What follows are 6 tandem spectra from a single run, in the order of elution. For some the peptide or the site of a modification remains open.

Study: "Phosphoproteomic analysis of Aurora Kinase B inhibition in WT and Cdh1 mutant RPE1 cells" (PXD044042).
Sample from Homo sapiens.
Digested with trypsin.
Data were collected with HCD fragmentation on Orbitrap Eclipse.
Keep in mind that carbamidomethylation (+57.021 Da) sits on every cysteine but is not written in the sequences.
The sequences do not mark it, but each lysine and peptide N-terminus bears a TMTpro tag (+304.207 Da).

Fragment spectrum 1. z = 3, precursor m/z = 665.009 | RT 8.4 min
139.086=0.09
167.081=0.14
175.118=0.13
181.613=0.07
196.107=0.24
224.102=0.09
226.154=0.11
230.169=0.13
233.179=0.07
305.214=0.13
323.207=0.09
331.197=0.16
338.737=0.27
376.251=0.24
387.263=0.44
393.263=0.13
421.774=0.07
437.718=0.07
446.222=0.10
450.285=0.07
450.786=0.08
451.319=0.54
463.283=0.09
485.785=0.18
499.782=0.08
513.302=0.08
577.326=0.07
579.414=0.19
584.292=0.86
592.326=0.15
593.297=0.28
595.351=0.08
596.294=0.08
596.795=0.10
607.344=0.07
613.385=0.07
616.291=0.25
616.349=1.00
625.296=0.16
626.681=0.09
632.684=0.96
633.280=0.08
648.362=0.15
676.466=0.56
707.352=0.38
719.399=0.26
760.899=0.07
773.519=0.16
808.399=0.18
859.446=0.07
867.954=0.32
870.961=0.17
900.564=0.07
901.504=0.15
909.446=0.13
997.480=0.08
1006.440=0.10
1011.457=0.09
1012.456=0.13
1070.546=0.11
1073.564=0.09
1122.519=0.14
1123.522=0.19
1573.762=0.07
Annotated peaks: none
Peptide call: no peptide assigned
Precursor neutral mass: 1992.005 Da

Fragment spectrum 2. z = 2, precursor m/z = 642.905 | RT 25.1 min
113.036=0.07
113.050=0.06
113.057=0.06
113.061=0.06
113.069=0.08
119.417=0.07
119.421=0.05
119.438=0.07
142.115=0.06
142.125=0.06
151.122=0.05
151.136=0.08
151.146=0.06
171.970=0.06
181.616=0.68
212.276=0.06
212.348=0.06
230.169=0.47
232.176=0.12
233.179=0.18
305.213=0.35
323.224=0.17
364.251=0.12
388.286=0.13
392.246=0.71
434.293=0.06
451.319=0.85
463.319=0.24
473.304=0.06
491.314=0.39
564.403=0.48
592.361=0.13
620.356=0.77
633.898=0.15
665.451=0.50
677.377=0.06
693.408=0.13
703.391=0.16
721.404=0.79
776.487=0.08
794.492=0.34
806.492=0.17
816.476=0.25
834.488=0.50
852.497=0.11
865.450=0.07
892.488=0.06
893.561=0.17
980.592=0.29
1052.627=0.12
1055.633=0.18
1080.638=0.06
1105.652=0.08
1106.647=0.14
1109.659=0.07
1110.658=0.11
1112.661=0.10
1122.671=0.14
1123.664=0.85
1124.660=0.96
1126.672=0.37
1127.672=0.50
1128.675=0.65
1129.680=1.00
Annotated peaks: none
Peptide call: unidentified
Precursor neutral mass: 1283.795 Da

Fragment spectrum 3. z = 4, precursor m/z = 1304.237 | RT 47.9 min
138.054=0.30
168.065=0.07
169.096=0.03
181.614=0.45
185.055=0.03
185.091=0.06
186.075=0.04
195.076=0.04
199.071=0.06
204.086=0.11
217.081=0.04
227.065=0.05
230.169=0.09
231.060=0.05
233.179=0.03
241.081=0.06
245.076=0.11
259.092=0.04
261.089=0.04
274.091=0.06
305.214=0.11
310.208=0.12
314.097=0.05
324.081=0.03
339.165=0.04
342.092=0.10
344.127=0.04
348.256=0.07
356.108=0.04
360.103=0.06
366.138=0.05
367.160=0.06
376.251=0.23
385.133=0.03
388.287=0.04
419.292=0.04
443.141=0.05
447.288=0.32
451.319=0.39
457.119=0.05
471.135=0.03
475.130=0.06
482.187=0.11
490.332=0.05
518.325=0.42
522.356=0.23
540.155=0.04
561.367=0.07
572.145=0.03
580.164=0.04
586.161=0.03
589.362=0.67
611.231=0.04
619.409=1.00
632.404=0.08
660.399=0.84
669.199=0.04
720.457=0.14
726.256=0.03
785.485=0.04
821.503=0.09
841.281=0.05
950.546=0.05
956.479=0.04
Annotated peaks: none
Peptide call: not identified
Precursor neutral mass: 5212.919 Da

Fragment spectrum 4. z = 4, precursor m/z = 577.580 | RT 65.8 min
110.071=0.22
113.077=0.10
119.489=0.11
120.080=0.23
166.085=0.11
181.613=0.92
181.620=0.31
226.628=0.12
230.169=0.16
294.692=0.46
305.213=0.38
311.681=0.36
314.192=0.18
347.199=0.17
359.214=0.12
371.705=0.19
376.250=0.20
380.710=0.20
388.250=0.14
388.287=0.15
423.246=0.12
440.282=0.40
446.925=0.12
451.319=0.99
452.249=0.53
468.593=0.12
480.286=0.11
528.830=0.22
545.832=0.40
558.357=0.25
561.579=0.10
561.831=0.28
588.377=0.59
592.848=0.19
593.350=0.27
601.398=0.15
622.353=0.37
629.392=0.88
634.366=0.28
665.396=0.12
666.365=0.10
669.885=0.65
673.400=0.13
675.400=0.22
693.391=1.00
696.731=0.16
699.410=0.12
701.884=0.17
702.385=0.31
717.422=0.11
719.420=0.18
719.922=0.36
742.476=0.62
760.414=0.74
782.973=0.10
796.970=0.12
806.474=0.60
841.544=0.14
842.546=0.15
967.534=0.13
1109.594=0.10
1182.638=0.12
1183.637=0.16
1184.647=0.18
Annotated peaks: 451.319 [y1 +K], 452.249 [b1 +M[Oxidation]], 622.353 [b3 +VA], 693.391 [b4 +A], 558.357 [b3-CH4SO], 629.392 [b4-CH4SO], 665.396 [a4], 561.579 [precursor-CH4SO++++], 305.213 [cleaved tag]
Peptide call: M[Oxidation]VAARTEPLTPNPASK
Reliability: 40%
Close rivals: anything else (confidence 60%)
Precursor neutral mass: 2306.291 Da

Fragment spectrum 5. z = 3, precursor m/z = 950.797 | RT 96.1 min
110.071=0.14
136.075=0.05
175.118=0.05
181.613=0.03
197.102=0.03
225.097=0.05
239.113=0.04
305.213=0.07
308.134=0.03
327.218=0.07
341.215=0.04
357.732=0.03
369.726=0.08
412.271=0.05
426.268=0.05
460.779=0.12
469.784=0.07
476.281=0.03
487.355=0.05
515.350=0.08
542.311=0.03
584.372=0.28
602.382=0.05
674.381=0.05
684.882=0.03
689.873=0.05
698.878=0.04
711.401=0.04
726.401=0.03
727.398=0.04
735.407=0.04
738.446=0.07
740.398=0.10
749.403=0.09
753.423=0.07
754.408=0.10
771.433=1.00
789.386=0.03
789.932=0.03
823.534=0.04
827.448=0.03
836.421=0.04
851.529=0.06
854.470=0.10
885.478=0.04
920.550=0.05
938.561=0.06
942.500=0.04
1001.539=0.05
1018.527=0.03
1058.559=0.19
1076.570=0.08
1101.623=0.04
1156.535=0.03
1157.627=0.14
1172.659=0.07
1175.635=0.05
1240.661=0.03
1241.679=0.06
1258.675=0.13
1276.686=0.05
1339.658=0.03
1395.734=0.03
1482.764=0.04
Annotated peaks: none
Peptide call: none found
Precursor neutral mass: 2849.369 Da

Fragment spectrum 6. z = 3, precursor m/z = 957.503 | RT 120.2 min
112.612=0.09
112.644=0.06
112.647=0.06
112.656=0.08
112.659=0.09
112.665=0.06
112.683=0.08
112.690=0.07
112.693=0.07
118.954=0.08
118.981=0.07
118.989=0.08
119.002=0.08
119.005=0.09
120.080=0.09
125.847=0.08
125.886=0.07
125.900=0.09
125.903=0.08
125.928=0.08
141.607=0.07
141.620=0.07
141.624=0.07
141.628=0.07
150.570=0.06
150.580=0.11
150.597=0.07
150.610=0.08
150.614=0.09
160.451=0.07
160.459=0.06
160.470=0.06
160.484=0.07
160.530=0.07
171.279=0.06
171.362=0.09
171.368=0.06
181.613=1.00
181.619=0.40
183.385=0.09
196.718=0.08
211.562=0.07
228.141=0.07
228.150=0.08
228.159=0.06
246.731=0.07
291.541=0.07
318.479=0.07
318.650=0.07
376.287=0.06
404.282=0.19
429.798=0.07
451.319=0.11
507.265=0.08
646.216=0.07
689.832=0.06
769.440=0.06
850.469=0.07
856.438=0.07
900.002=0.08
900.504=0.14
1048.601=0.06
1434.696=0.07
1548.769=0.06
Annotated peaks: none
Peptide call: no peptide assigned
Precursor neutral mass: 2869.487 Da